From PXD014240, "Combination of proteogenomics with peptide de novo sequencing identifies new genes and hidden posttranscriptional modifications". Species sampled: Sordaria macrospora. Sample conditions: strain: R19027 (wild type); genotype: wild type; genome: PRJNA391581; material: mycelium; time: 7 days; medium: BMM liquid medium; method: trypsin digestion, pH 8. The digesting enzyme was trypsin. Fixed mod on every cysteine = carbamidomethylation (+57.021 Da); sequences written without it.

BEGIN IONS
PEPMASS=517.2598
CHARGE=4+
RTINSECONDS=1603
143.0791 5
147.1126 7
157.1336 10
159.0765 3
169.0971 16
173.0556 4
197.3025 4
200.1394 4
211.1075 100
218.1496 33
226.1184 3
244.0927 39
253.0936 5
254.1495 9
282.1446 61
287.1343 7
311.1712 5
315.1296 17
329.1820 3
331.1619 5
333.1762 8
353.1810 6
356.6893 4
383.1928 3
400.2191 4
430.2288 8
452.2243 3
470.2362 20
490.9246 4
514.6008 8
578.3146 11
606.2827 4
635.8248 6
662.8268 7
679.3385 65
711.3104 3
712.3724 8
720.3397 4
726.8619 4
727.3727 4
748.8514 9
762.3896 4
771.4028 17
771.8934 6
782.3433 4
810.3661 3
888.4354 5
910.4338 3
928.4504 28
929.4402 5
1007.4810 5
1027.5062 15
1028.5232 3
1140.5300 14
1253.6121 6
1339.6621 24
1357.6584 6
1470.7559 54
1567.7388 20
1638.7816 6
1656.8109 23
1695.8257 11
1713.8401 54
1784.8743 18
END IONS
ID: LN[Ammonia-loss]AAGDAISDKVSENKHDAK
Match confidence: 0.75
Lower-ranked matches: another sequence or form (0.25)
Observed mass: 2065.010 Da
Annotated peaks: 211.1075 b2, 679.3385 y12++, 282.1446 b3, 1470.7559 y13, 1713.8401 y16, 244.0927 int(EN), 218.1496 y2, 928.4504 y8, 1339.6621 y12-H2O, 1656.8109 y15, 470.2362 y4, 1784.8743 y17, 771.4028 y14++, 315.1296 int(AAGD), 1027.5062 y9, 1695.8257 y16-H2O, 578.3146 y10++, 254.1495 a3, 712.3724 y6, 333.1762 y3, 514.6008 y14+++, 430.2288 int(SDKV), 147.1126 y1, 635.8248 y11++, 353.1810 b4, 1357.6584 y12, 1253.6121 y11-NH3, 253.0936 int(HD), 331.1619 int(SDK), 762.3896 y14-H2O++, 200.1394 y2-H2O, 356.6893 y6++, 173.0556 int(GD), 490.9246 y13+++, 727.3727 y13-NH3++, 452.2243 y4-H2O, 910.4338 y8-H2O